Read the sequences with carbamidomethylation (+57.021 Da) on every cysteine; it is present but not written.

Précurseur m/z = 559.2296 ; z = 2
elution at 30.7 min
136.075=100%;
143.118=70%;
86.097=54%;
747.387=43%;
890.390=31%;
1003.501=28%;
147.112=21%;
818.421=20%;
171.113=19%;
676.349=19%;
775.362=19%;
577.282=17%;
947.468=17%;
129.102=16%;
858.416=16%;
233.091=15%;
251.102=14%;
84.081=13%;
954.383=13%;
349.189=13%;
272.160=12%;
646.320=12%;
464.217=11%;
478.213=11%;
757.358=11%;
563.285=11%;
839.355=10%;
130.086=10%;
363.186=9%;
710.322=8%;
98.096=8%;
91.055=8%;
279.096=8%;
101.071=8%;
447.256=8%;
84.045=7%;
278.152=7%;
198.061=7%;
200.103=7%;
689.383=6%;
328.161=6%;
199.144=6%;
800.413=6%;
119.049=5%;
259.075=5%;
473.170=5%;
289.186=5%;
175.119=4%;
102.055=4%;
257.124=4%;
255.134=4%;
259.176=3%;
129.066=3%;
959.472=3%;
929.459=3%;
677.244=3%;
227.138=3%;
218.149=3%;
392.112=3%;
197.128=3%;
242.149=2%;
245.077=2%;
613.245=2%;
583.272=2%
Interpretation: YDEM(+15.99)VDAMK
ID confidence: very strong, 99%
Modifications: oxidation on M4; Elemental formula: C46H72N10O18S2; Calculated mass: 1116.4467 Da; Precursor error: -1.9 ppm; Bond coverage: 8 of 8; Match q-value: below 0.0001; Precursor neutral mass: 1116.445 Da; Stretches of unproven order: none
Marked peaks:
136.075	Y immonium
890.390	y8-CH4SO+
147.112	y1+
775.362	y7-CH4SO+
129.102	y1-H2O+
251.102	a2+
84.081	K-NH3 immonium
954.383	y8+
349.189	y3+
646.320	y6-CH4SO+
464.217	y4+
563.285	y5+
839.355	y7+
130.086	y1-NH3+
710.322	y6+
279.096	b2+
84.045	E-H2O immonium
278.152	y2+
102.055	E immonium
392.112	internal-DEM(+15.99)
Looks chimeric with: IGAQAVVDSEK (2+), giving b2+ 171.113, b3+ 242.149, y3+ 363.186, y4+ 478.213, y5+ 577.282, y6+ 676.349, y7+ 747.387, y10+ 1003.501

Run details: Organism: Schistosoma mansoni. Experimental condition: material: esophageal fragment of adult worm; time: adult, 45 days after mouse infection. Proteolysis: trypsin. Source instrument: Q Exactive HF.